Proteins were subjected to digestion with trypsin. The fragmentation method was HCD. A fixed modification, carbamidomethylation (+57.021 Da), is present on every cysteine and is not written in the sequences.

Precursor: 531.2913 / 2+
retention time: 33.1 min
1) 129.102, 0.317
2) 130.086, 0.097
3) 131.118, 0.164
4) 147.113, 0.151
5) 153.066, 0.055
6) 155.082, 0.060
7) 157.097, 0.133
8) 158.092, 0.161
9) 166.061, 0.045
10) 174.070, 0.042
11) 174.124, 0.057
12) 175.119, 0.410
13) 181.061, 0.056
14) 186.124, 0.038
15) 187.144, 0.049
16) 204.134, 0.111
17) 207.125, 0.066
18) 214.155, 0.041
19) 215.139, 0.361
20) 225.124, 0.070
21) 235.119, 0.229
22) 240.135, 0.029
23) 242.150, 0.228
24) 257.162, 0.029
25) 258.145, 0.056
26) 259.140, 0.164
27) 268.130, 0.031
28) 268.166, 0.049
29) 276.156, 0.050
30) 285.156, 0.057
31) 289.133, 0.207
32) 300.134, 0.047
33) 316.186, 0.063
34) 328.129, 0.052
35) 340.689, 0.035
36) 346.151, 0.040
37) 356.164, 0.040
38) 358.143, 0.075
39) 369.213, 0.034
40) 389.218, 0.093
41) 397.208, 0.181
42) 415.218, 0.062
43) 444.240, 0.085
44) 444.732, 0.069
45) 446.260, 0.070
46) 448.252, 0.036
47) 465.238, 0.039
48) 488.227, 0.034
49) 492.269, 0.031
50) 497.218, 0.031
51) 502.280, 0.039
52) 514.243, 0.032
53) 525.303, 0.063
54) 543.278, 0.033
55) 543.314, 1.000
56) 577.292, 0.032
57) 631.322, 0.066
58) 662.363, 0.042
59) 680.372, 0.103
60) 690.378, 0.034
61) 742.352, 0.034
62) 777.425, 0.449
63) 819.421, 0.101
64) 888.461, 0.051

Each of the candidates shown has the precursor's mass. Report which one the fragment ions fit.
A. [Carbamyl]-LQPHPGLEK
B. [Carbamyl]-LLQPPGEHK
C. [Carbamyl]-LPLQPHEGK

A, which is [Carbamyl]-LQPHPGLEK. How many b and y ions match? 10 for A, 2 for B and 3 for C.

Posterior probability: 99%
Fragment matches: {"147.113": "y1", "276.156": "y2", "446.260": "y4", "543.314": "y5", "680.372": "y6", "340.689": "y6++", "777.425": "y7", "389.218": "y7++", "157.097": "b1", "285.156": "b2", "130.086": "y1-NH3", "258.145": "y2-H2O", "525.303": "y5-H2O", "662.363": "y6-H2O", "888.461": "y8-NH3", "444.240": "y8-H2O++", "444.732": "y8-NH3++", "268.130": "b2-NH3", "129.102": "a1", "257.162": "a2", "155.082": "PG internal", "207.125": "PH-CO internal", "235.119": "PH internal", "268.166": "PGL internal", "397.208": "PGLE internal", "502.280": "PHPGL internal", "631.322": "PHPGLE internal"}